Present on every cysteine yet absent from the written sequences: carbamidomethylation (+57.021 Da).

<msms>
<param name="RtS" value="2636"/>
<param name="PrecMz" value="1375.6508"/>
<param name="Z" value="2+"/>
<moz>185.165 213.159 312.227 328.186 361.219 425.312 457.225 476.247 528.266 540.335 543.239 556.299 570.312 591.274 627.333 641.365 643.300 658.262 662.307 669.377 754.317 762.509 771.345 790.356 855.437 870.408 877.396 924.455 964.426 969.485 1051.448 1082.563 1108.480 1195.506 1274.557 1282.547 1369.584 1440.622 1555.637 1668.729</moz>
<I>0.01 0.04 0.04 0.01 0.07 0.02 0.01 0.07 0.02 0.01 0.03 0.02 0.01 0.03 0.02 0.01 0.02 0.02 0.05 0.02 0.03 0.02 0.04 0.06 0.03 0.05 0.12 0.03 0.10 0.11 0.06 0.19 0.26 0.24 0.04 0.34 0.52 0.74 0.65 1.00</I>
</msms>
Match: VIVLDEADNILDASSSGSSSQADDSVR
Chance of being right: 0.99
Next best: none found
Modified residues: none; Formula: C111H184N32O49; Calculated mass: 2749.2890 Da; Precursor mass error: -0.7 ppm; Matched intensity: 93%; Bonds covered: 22 of 26; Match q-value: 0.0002; Protein match: RNA helicase (PPAR00522_LOCUS22734, A0A7S0YU80); Residues: 187-213; Residues the ladder does not order: V1-I2, A7-D8, S25-R27
Assignments: 1668.73 -> y17 | 1440.62 -> y15 | 1555.64 -> y16 | 1369.58 -> y14 | 1282.55 -> y13 | 1108.48 -> y11 | 1195.51 -> y12 | 1082.56 -> b10 | 877.40 -> y8 | 969.49 -> b9 | 964.43 -> y9 | 476.25 -> y4 | 361.22 -> y3 | 1051.45 -> y10 | 790.36 -> y7 | 662.31 -> y6 | 312.23 -> b3 | 213.16 -> b2 | 591.27 -> y5 | 855.44 -> b8 | 669.38 -> b6 | 425.31 -> b4 | 328.19 -> internal VLD | 457.23 -> internal VLDE | 185.17 -> a2 | 540.34 -> b5

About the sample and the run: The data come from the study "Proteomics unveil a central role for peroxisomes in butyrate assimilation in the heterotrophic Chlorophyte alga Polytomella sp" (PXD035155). The biological source of the sample is Polytomella sp. SAG 198.80. The proteins were cleaved with trypsin. Instrument used: Q Exactive HF.